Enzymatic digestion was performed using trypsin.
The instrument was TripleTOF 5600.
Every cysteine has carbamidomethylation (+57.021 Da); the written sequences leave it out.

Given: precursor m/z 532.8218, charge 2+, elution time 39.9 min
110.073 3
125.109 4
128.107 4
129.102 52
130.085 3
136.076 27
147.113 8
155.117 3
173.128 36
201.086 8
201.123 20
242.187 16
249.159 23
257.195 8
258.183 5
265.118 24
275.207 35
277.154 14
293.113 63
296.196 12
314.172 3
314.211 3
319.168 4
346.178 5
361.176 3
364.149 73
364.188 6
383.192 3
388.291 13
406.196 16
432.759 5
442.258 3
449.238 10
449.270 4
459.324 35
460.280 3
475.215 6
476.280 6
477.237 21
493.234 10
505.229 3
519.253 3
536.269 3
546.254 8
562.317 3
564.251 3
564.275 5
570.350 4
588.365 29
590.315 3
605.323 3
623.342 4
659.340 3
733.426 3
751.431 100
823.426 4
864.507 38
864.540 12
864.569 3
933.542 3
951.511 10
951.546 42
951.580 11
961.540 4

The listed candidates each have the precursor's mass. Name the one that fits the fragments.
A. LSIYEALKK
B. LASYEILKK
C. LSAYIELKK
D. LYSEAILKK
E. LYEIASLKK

Answer: A
b and y ions that find a matching peak: 12 for A, 6 for B, 8 for C, 9 for D and 8 for E.

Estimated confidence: secure, 99%
Explained peaks:
129.102	y1-H2O
130.085	y1-NH3
136.076	imm. Y
147.113	y1
173.128	a2
201.086	int. EA
201.123	b2
242.187	int. LK
249.159	int. IY-CO
257.195	y2-H2O
258.183	y2-NH3
265.118	int. YE-CO
275.207	y2
277.154	int. IY
293.113	int. YE
296.196	b3-H2O
314.172	int. EAL
314.211	b3
364.149	int. YEA
364.188	int. SIY
388.291	y3
406.196	int. IYE
432.759	y7++
459.324	y4
476.280	y8++
570.350	y5-H2O
588.365	y5
659.340	b6-H2O
733.426	y6-H2O
751.431	y6
864.507	y7
933.542	y8-H2O
951.546	y8